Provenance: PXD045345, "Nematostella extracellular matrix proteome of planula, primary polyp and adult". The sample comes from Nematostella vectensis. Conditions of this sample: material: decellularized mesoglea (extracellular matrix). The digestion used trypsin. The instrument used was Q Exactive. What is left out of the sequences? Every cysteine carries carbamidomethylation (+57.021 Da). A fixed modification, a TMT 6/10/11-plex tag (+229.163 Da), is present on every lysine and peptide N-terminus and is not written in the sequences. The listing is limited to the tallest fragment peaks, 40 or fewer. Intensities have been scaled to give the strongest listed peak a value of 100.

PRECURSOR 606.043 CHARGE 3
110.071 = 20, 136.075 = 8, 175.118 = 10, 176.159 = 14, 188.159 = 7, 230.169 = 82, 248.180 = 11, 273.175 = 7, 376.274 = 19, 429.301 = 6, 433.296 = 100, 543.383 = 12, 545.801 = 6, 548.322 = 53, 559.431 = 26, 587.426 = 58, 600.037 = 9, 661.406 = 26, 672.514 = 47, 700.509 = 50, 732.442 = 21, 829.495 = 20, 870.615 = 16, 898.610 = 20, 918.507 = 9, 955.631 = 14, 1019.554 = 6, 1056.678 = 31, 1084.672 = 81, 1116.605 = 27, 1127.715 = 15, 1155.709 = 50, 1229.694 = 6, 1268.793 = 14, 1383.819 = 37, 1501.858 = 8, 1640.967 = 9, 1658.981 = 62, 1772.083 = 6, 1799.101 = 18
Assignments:
376.274  y1 +K
433.296  y2 +G
548.322  y3 +D
661.406  y4 +L
732.442  y5 +A
918.507  y7 +GE
1019.554  y8 +T
1116.605  y9 +P
1229.694  y10 +L
587.426  b1 +K
700.509  b2 +L
898.610  b4 +PT
955.631  b5 +G
1084.672  b6 +E
1155.709  b7 +A
1268.793  b8 +L
1383.819  b9 +D
559.431  a1
672.514  a2
870.615  a4
1056.678  a6
1127.715  a7
600.037  prec-H2O+++
230.169  cleaved tag
Proposed sequence: KLPTGEALDGK
Confidence in the match: very strong, 99%
Explained intensity: 78%
Bond coverage: 10 of 10
Observed mass: 1815.107 Da
Residues whose order the peaks leave open: none